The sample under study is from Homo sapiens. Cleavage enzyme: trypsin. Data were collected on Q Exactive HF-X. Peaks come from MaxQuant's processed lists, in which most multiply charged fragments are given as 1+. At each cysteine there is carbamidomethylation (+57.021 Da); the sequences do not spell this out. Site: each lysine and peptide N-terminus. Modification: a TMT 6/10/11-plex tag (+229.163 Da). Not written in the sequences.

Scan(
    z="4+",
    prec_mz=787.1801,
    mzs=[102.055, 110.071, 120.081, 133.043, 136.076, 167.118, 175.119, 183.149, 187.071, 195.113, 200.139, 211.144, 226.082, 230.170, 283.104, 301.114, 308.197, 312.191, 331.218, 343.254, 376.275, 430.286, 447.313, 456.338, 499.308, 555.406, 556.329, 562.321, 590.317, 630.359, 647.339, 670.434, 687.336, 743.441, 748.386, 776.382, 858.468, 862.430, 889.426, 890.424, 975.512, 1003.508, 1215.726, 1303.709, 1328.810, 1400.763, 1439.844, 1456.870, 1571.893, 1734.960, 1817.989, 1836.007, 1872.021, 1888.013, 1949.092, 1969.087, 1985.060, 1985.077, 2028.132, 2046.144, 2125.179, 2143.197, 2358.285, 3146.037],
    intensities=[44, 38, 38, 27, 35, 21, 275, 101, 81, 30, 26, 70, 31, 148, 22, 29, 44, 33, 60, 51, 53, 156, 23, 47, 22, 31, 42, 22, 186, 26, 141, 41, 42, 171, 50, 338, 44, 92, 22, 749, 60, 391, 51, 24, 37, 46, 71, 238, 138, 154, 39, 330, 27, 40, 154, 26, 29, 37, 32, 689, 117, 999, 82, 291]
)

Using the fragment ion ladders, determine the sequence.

In neutral form, the 4+ precursor at m/z 787.1801 has a mass of 3144.691 Da.

y series, C-terminal end first, starting from the mass of water plus a proton (19.018):
y1 175.119: +156.101 = R
y? 630.359: +455.240 = an unresolved gap
y? 743.441: +113.082 = L/I
y? 858.468: +115.027 = D
y? 1215.726: +357.258 = K(+229.16)
y? 1328.810: +113.084 = L/I
y? 1456.870: +128.060 = Q
y? 1571.893: +115.023 = D
y? 1734.960: +163.067 = Y
y? 1836.007: +101.047 = T
y? 1949.092: +113.085 = L/I
y? 2046.144: +97.052 = P
y? 2143.197: +97.053 = P
Between the last y ion and the whole peptide (MH+): 1002.50 = an unresolved gap

b series | from N-terminus | start H+ (1.007):
b1 331.218: +330.211 = T with the terminal +229.16
b2 430.286: +99.068 = V
b3 590.317: +160.031 = C(+57.02)
b4 647.339: +57.022 = G
b5 776.382: +129.043 = E
b6 890.424: +114.042 = N
b7 1003.508: +113.084 = L/I

Result: TVCGENLPPLTYDQLKDL(455.240 Da)R, incomplete where a mass is shown. Read L as L or I.

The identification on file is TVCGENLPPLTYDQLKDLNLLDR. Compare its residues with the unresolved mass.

The gap of 455.240 is NLLD, calculated 455.238.
Whole peptide: calculated 3144.689 Da, measured 3144.691.

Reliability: confident
Annotated peaks: 175.119 is y1, 630.359 is y5, 743.441 is y6, 858.468 is y7, 1215.726 is y8, 1328.810 is y9, 1456.870 is y10, 1571.893 is y11, 1734.960 is y12, 1836.007 is y13, 1949.092 is y14, 2046.144 is y15, 2143.197 is y16, 331.218 is b1, 430.286 is b2, 590.317 is b3, 647.339 is b4, 776.382 is b5, 890.424 is b6, 1003.508 is b7, 1439.844 is y10-NH3, 1817.989 is y13-H2O, 2028.132 is y15-H2O, 2125.179 is y16-H2O, 562.321 is a3, 748.386 is a5, 862.430 is a6, 975.512 is a7, 167.118 is PP-CO internal, 183.149 is LP-CO internal, 187.071 is GE internal, 195.113 is PP internal, 211.144 is LP internal, 283.104 is GEN-H2O internal, 301.114 is GEN internal, 308.197 is LPP internal, 312.191 is PLT internal, 687.336 is PPLTYD internal, 102.055 is immonium E, 133.043 is immonium C(cam), 136.076 is immonium Y, 230.170 is whole tag